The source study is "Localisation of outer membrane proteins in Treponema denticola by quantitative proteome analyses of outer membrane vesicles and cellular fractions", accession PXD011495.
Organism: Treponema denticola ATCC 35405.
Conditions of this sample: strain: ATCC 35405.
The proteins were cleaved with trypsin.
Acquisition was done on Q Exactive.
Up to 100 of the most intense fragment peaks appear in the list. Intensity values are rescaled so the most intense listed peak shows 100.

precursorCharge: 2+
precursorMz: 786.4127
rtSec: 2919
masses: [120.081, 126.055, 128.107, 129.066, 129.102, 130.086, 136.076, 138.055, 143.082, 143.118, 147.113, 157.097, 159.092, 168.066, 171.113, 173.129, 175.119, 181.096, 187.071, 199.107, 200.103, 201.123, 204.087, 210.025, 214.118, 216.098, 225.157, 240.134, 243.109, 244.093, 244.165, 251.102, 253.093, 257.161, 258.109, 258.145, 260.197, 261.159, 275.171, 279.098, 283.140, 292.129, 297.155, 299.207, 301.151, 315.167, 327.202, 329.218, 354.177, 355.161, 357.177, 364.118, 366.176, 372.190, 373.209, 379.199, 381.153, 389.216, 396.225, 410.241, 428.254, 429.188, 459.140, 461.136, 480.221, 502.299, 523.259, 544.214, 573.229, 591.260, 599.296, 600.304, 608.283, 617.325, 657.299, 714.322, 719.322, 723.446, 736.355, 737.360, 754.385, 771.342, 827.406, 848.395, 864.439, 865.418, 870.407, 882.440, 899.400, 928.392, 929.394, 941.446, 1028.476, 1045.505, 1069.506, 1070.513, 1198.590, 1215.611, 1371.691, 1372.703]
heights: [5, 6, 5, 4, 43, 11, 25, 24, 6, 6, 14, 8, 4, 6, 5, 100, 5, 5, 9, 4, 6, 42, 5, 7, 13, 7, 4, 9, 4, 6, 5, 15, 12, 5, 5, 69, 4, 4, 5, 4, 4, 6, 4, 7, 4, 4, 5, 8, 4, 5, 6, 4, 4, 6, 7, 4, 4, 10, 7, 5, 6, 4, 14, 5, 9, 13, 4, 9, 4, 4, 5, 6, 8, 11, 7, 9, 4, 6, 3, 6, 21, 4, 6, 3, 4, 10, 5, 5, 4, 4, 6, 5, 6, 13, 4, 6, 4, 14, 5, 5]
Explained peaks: 129.102: y1-H2O+, 130.086: y1-NH3+, 136.076: Imm-Y, 143.118: int(IG-CO), 147.113: y1+, 157.097: int(GV), 171.113: int(IG), 173.129: a2+, 201.123: b2+, 214.118: int(GVG), 240.134: b3-H2O+, 243.109: int(NQ), 253.093: int(HD), 257.161: y2-H2O+, 258.145: b3+, 275.171: y2+, 292.129: int(YQ), 327.202: int(IGVG), 366.176: int(HDL), 372.190: y3-NH3+, 381.153: int(QHD), 389.216: y3+, 396.225: b5-H2O+, 429.188: int(YQH), 480.221: int(HDLN), 502.299: y4+, 523.259: y8++, 544.214: int(YQHD), 600.304: y5-NH3+, 617.325: y5+, 737.360: y6-NH3+, 754.385: y6+, 864.439: y7-H2O+, 865.418: y7-NH3+, 882.440: y7+, 1028.476: y8-NH3+, 1045.505: y8+, 1198.590: y10-NH3+, 1215.611: y10+, 1371.691: y12+, 1372.703: y12+ isotope
Peptide: SIGVGLYQHDLNQK - very high, 99%
Modifications: none; Chemical formula: C69H110N20O22; Error: +0.3 ppm; Cleavages seen: 11 of 13; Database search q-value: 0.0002; Protein: Tex protein, putative (TDE_1012, Q73NY8); Protein positions: 465-478; Species: Treponema denticola